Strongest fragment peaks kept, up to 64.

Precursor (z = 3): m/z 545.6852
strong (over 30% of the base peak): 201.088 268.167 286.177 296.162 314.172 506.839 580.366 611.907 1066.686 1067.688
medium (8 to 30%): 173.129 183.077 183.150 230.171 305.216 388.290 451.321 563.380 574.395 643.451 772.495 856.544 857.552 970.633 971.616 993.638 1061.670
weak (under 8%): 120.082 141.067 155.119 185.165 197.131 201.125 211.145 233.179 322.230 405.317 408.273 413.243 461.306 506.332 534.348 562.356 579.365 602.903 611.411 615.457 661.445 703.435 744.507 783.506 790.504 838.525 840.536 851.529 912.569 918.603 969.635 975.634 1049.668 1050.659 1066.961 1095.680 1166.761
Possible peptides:
  (ac)-ASLVPLK(tmtpro)EK(tmtpro) 99%
Mods: acetylation on the N-terminus, a TMTpro tag on K7 and a TMTpro tag on K9 | Formula: C63[13C]14H133N13[15N]4O20 | Calculated mass: 1634.0264 Da | Mass error: +4.5 ppm | Cleavages seen: 7 of 8 | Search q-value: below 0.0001 | Measured neutral mass: 1634.034 Da
Ion assignments: 173.129 SL-28 internal; 183.077 b(2)-18; 183.150 PL-28 internal; 197.131 VP internal; 201.088 b(2); 201.125 SL internal; 211.145 PL internal; 286.177 a(3); 296.162 b(3)-18; 305.216 whole tag; 314.172 b(3); 413.243 b(4); 451.321 y(1); 506.839 y(3)^2; 562.356 y(2)-18; 563.380 y(4)^2; 580.366 y(2); 602.903 y(5)-18^2; 611.907 y(5)^2; 643.451 PLK(tmtpro) internal; 661.445 y(6)^2; 772.495 PLK(tmtpro)E internal

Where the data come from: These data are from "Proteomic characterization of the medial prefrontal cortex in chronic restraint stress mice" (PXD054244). Organism: Mus musculus. Experimental condition: material: medial prefrontal cortex. The proteins underwent trypsin digestion. Instrument: Orbitrap Fusion Lumos.